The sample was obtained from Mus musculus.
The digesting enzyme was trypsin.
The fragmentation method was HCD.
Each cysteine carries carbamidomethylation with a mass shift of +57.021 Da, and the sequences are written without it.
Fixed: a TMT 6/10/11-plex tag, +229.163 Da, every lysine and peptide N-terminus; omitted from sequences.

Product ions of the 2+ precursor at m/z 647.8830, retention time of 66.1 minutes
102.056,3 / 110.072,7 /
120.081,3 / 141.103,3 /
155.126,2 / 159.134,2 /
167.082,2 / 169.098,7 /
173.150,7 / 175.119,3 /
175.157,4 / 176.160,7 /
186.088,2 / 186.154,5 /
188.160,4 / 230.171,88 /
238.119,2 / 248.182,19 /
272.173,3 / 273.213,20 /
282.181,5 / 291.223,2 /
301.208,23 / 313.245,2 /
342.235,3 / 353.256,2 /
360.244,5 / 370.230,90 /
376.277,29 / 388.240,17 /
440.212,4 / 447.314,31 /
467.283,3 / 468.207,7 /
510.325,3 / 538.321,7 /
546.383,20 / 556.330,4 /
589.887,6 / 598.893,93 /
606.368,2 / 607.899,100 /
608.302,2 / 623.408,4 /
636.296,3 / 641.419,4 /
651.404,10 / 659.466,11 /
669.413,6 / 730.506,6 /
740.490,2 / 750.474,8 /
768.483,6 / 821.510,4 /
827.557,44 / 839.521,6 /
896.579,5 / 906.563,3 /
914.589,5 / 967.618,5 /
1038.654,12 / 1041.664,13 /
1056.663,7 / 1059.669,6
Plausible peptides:
#1 AS(ph)PALVAK - 99%
Mods: phosphorylation on S2 | Formula: C50[13C]8H102N11[15N]2O17P | Mass error: +3.9 ppm | Matched intensity: 63% | Bonds covered: 7 of 7 | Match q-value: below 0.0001 | Species: Mus musculus | Measured neutral mass: 1293.751 Da | Order not shown by the fragments: none
Annotated peaks:
102.056,3 ? / 110.072,7 ? /
120.081,3 ? / 141.103,3 internal PA-CO /
155.126,2 ? / 159.134,2 ? /
167.082,2 ? / 169.098,7 internal PA /
173.150,7 ? / 175.119,3 ? /
175.157,4 ? / 176.160,7 ? /
186.088,2 ? / 186.154,5 ? /
188.160,4 ? / 230.171,88 intact tag /
238.119,2 ? / 248.182,19 ? /
272.173,3 ? / 273.213,20 a1 /
282.181,5 internal PAL / 291.223,2 ? /
301.208,23 b1 / 313.245,2 ? /
342.235,3 ? / 353.256,2 ? /
360.244,5 ? / 370.230,90 b2-H3PO4 /
376.277,29 y1 / 388.240,17 ? /
440.212,4 a2 / 447.314,31 y2 /
467.283,3 b3-H3PO4 / 468.207,7 b2 /
510.325,3 ? / 538.321,7 b4-H3PO4 /
546.383,20 y3 / 556.330,4 ? /
589.887,6 ? / 598.893,93 p-H3PO4(2+) /
606.368,2 ? / 607.899,100 ? /
608.302,2 a4 / 623.408,4 ? /
636.296,3 b4 / 641.419,4 ? /
651.404,10 b5-H3PO4 / 659.466,11 y4 /
669.413,6 ? / 730.506,6 y5 /
740.490,2 ? / 750.474,8 b6-H3PO4 /
768.483,6 ? / 821.510,4 b7-H3PO4 /
827.557,44 y6 / 839.521,6 ? /
896.579,5 y7-H3PO4 / 906.563,3 ? /
914.589,5 ? / 967.618,5 ? /
1038.654,12 ? / 1041.664,13 ? /
1056.663,7 ? / 1059.669,6 ?